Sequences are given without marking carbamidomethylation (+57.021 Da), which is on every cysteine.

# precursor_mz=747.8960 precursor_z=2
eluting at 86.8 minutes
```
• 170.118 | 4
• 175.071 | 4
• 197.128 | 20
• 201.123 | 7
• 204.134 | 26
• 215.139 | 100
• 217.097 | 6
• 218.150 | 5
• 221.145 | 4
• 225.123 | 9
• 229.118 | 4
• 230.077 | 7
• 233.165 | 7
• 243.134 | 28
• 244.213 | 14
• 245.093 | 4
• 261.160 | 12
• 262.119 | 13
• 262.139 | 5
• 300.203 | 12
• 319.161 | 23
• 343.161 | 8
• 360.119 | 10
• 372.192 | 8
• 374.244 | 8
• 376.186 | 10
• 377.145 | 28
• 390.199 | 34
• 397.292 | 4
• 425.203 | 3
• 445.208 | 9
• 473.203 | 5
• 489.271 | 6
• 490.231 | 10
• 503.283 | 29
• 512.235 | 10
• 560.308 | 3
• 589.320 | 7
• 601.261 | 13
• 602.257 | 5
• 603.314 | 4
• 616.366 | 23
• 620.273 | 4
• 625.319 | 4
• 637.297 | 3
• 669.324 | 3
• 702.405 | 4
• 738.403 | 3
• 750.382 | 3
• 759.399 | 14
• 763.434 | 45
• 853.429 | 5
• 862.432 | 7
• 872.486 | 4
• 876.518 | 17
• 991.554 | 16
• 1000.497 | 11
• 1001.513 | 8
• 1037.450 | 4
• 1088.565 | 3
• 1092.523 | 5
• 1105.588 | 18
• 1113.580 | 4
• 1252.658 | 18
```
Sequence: EIFNDIFLLADGK
How sure: 99%
Alternatives: none close
Molecular formula: C70H107N15O21
Calculated mass: 1493.7766 Da
Error: +0.6 ppm
Share of listed intensity explained: 70%
Backbone bonds with an ion: 10 of 12
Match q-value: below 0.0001
Protein match: EF-hand calcium-binding domain containing protein (EHI_173470, C4M6I6)
Residues: 46-58
Residues the ladder does not order: E1-I2, G12-K13
Peak assignments: 201.123 internal-DI-CO, 204.134 y2, 215.139 a2, 225.123 b2-H2O, 229.118 internal-DI, 230.077 internal-ND, 233.165 internal-IF-CO, 243.134 b2, 261.160 internal-IF, 262.119 internal-FN, 319.161 y3, 343.161 internal-NDI, 372.192 b3-H2O, 374.244 internal-IFL, 376.186 internal-DIF, 377.145 internal-FND, 390.199 b3, 489.271 internal-DIFL, 490.231 internal-IFND, 503.283 y5, 601.261 b5-H2O, 616.366 y6, 763.434 y7, 876.518 y8, 991.554 y9, 1088.565 b9-NH3, 1105.588 b9, 1252.658 y11
Probably co-isolated: SSNNDYLKDITECIEEIAK, 3+, precursor 748.02. Ions: 175.071 b2, 218.150 y2, 589.320 y5, 702.405 y6, 862.432 y7, 1037.450 b9, 1092.523 y9

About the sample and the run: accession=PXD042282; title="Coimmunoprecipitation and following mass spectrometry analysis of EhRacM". Taxonomy: Entamoeba histolytica HM-1:IMSS. Sample conditions: strain: HM-1:IMSS; material: trophozoites; genotype: empty vector (pEhEx-HA mock); treatment: DSP crosslinking; medium: BIS medium; extract: anti-HA co-immunoprecipitation eluate. Cleaved with trypsin. MS instrument: Orbitrap Fusion Lumos.